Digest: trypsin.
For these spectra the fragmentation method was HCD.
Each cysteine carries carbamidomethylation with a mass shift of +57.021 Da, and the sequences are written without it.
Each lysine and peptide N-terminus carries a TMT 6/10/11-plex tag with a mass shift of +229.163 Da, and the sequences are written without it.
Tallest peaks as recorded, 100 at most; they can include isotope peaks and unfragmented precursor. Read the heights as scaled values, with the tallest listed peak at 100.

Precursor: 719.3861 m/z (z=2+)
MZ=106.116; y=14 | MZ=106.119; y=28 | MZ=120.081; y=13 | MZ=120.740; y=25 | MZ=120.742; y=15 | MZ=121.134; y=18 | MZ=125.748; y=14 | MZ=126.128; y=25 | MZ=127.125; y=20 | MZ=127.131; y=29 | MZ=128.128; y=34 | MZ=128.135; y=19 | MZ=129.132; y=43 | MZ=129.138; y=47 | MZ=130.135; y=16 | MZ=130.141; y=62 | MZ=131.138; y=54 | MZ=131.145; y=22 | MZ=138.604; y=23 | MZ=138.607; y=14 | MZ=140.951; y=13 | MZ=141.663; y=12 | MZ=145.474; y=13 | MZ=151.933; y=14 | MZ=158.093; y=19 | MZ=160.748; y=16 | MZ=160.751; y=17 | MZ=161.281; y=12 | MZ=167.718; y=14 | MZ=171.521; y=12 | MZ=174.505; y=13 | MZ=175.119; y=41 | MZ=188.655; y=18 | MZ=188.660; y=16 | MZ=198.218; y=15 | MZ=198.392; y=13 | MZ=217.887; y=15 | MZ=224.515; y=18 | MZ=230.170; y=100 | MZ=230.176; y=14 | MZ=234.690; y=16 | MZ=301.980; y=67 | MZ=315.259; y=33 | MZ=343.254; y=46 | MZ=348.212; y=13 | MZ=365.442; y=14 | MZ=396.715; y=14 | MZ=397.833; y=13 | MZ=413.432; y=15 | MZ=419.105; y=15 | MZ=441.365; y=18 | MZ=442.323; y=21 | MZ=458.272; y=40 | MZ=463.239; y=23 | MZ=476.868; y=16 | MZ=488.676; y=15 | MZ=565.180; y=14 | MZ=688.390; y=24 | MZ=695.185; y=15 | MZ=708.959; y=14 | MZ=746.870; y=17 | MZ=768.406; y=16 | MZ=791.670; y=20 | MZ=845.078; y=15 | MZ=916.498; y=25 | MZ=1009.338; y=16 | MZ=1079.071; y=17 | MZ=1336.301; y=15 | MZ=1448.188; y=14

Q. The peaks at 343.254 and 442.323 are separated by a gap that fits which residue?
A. Peak-to-peak difference 99.069; matches valine (V), residue mass 99.068.

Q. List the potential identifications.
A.
1) LVMDLDISM(+15.99)R | 0.98

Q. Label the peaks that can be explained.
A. 126.128 = reporter ion | 127.125 = reporter ion | 127.131 = reporter ion | 128.128 = reporter ion | 128.135 = reporter ion | 129.132 = reporter ion | 129.138 = reporter ion | 130.135 = reporter ion | 130.141 = reporter ion | 131.138 = reporter ion | 131.145 = reporter ion | 158.093 = y1-17 | 175.119 = y1 | 230.170 = cleaved tag | 315.259 = a1 | 343.254 = b1 | 442.323 = b2 | 458.272 = y4-64 | 688.390 = b4 | 916.498 = b6

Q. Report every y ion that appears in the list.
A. y1.

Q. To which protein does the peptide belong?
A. mitogen-activated protein kinase kinase (lic, Q9U983), residues 89 to 98.